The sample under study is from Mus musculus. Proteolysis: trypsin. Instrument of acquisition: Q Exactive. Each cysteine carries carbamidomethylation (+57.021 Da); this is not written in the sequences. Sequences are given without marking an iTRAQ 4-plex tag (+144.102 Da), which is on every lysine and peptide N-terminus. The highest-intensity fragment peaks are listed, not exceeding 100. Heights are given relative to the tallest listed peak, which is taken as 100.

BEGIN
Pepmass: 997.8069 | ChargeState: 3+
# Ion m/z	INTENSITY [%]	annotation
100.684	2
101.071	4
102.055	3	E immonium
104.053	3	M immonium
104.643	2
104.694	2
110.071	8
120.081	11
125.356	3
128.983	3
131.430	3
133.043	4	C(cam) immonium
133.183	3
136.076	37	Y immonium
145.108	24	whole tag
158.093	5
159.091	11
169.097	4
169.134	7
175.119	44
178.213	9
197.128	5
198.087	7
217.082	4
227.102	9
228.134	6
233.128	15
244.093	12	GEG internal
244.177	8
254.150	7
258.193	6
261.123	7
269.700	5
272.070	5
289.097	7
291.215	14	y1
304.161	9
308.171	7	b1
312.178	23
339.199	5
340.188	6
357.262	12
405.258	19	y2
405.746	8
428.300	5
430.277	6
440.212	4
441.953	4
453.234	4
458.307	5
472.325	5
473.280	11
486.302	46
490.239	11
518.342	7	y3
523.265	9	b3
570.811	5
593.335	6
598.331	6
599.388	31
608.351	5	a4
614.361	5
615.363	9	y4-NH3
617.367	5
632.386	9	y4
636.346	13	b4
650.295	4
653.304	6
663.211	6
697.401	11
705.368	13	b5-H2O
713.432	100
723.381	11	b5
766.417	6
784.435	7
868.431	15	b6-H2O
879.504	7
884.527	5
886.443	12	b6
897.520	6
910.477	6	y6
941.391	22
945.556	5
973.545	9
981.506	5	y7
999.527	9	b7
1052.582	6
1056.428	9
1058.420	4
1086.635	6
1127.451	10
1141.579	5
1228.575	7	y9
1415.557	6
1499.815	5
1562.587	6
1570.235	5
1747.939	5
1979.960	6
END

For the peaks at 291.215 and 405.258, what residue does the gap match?
Gap 114.043: asparagine (N), residue mass 114.043.

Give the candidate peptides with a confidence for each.
1) YTNLSYIGEGAYGMVCSAYDNLNK: 0.99

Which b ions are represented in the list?
b1, b3, b4, b5, b6 and b7.

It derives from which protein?
Mitogen-activated protein kinase 1 (Mapk1, P63085), residues 23 to 46 (not unique: other genes encoding it, 1).

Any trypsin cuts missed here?
No missed cleavages.